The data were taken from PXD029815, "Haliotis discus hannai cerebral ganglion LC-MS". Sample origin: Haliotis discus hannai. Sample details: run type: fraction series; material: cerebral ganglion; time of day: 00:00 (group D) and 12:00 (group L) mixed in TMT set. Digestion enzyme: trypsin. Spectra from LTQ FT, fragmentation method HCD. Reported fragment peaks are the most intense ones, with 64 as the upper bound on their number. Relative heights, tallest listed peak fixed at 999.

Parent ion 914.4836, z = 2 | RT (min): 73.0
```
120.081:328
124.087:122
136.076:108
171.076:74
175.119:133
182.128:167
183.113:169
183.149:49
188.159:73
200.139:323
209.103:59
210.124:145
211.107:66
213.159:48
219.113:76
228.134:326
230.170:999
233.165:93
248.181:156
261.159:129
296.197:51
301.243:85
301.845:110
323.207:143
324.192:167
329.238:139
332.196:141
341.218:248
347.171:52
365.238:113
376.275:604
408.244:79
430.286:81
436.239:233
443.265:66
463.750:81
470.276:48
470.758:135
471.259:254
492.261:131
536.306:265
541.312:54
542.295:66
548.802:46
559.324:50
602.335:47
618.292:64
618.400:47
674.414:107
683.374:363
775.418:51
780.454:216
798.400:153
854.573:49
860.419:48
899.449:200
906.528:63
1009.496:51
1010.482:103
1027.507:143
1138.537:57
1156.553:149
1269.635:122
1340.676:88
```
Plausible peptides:
1) QVLFALEQTDFC[+57.0215]K[+229.1629] (confidence 99%)
Formula: C80[13C]4H131N18[15N]O24S
Calculated mass: 1826.9440 Da
Precursor mass error: +4.7 ppm
Intensity explained: 65%
Precursor neutral mass: 1826.953 Da
Fragment assignments: [(120.08, "Imm-F"), (200.14, "a2"), (210.12, "b2-H2O"), (211.11, "b2-NH3"), (213.16, "int. VL"), (219.11, "int. FA"), (228.13, "b2"), (230.17, "intact tag"), (233.17, "int. LF-CO"), (261.16, "int. LF"), (323.21, "b3-H2O"), (324.19, "b3-NH3"), (332.20, "int. LFA"), (341.22, "b3"), (376.28, "y1"), (470.28, "b4-H2O"), (471.26, "b4-NH3"), (536.31, "y2"), (541.31, "b5-H2O"), (542.30, "b5-NH3"), (559.32, "b5"), (683.37, "y3"), (798.40, "y4"), (899.45, "y5"), (1009.50, "y6-H2O"), (1010.48, "y6-NH3"), (1027.51, "y6"), (1138.54, "y7-H2O"), (1156.55, "y7"), (1269.64, "y8"), (1340.68, "y9")]